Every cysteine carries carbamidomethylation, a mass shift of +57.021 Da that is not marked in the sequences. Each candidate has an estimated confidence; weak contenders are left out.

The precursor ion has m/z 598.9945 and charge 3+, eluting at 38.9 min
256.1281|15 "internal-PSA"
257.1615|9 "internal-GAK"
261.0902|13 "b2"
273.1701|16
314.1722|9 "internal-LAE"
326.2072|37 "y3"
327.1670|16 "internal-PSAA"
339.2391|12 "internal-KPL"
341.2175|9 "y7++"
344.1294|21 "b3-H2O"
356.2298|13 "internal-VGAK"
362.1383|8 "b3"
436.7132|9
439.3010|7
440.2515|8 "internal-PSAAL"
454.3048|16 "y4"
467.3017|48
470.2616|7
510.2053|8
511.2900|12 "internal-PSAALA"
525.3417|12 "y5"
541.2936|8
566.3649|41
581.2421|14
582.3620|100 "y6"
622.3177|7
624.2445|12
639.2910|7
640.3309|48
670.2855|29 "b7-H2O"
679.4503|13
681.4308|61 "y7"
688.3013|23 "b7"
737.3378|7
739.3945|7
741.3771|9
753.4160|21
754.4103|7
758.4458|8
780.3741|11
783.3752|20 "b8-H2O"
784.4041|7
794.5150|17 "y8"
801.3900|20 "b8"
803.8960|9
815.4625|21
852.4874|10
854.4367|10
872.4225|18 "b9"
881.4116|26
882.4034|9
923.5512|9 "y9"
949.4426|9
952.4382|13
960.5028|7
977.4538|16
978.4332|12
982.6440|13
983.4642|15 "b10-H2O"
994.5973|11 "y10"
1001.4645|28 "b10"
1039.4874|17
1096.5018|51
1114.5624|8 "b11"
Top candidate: EMTPSAALAEIVGAKPLP
Chance of being right: 0.99
Close rivals: -
Precursor error: +1.1 ppm; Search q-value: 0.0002; Source protein: DNA topoisomerase domain protein (MXAN_1532, Q1DC39); Position in protein: 32-49; Residues the ladder does not order: E1-M2, P4-A7, P16-P18

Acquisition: Material from Myxococcus xanthus DK 1622 was analysed. Recorded for this sample: strain: DK1622 background; material: cells. The peptides result from digestion with trypsin. Fragmentation was carried out by HCD, with Orbitrap Exploris 480 as the instrument.